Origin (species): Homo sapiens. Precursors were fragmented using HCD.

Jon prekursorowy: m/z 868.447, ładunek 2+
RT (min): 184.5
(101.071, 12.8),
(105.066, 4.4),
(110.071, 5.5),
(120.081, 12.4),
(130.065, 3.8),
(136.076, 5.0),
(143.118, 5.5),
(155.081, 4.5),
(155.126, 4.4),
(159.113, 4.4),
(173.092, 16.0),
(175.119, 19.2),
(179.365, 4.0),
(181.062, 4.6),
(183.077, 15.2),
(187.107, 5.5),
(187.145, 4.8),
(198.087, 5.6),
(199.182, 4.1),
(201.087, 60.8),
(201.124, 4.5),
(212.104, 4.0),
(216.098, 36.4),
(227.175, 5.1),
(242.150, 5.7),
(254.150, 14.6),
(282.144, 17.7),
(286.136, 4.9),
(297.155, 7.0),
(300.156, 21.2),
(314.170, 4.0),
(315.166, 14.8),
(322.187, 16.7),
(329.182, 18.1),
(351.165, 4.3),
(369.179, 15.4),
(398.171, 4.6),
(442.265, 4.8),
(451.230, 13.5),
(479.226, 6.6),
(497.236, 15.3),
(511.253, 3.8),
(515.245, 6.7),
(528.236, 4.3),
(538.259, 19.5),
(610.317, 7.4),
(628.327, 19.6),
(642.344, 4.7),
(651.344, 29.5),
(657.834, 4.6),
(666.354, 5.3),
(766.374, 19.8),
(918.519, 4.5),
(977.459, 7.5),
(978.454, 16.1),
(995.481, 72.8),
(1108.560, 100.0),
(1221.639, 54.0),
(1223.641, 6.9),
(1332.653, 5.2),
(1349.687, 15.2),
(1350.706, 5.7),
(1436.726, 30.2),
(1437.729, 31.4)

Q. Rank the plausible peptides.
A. EAVSQLLQTDLSEFR
Chance of being right: 99%
Competing matches: -

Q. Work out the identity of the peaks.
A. 101.071 [immonium Q], 120.081 [immonium F], 159.113 [VS-CO internal], 173.092 [a2], 175.119 [y1], 183.077 [b2-H2O], 187.107 [VS internal], 198.087 [SQ-H2O internal], 199.182 [LL-CO internal], 201.087 [b2], 201.124 [LS internal], 216.098 [SQ internal], 227.175 [LL internal], 242.150 [QL internal], 282.144 [b3-H2O], 297.155 [VSQ-H2O internal], 300.156 [b3], 315.166 [VSQ internal], 322.187 [y2], 329.182 [SQL internal], 369.179 [b4-H2O], 442.265 [SQLL internal], 451.230 [y3], 497.236 [b5-H2O], 515.245 [b5], 538.259 [y4], 610.317 [b6-H2O], 628.327 [b6], 651.344 [y5], 666.354 [y11-H2O 2+], 766.374 [y6], 977.459 [y8-H2O], 978.454 [y8-NH3], 995.481 [y8], 1108.560 [y9], 1221.639 [y10], 1349.687 [y11], 1436.726 [y12], 1437.729 [y12 13C]